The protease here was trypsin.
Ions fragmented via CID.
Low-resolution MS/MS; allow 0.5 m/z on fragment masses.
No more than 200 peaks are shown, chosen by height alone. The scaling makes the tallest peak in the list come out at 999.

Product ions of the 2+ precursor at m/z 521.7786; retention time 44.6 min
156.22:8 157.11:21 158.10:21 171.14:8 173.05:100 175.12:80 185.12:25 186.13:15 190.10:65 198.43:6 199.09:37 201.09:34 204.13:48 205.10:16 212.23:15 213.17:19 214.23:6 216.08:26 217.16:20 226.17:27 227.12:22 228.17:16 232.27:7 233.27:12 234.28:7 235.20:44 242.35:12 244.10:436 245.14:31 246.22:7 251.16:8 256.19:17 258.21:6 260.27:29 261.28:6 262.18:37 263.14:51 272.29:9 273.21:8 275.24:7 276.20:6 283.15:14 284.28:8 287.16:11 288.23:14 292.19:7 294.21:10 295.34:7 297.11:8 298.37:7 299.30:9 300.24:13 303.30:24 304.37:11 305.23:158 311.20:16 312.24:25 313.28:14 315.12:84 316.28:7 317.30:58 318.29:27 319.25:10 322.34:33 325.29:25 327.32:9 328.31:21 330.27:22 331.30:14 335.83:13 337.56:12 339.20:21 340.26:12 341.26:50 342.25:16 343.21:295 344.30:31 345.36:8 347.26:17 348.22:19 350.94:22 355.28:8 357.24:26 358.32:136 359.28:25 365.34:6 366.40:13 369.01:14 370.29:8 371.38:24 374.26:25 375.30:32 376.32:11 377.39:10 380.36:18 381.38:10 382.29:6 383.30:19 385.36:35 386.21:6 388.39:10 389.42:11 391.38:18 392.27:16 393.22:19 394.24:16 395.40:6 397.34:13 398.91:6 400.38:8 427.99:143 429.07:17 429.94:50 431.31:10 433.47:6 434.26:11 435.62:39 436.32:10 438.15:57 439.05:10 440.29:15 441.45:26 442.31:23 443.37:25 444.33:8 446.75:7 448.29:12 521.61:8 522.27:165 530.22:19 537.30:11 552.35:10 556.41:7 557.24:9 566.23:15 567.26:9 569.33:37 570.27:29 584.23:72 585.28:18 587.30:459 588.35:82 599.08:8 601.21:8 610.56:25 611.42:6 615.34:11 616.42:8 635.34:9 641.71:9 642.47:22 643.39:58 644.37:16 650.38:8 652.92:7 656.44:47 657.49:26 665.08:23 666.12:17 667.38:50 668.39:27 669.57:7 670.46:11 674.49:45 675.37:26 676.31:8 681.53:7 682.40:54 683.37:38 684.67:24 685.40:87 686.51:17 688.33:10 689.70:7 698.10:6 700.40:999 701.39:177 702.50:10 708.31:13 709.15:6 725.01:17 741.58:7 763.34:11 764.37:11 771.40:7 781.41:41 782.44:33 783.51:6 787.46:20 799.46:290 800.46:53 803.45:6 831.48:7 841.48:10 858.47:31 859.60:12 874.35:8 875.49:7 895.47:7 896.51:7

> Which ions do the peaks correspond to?
y3 +NPK (358.32), y5 +QT (587.30), y6 +L (700.40), y7 +V (799.46), b2 +DG (173.05), b4 +AV (343.21), b6 +LQ (584.23), b7 +T (685.40), y5-18 (569.33), y6-18 (682.40), b5-18 (438.15), b7-18 (667.38), a3 (216.08), a4 (315.12), b3 or y2 (244.10), y3 13C (359.28), b5-18 13C (439.05), b6 13C (585.28), y5 13C (588.35), b7 13C (686.51), y6 13C (701.39), y7 13C (800.46)

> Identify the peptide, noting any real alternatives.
{"DGAVLQTNPK": 0.99}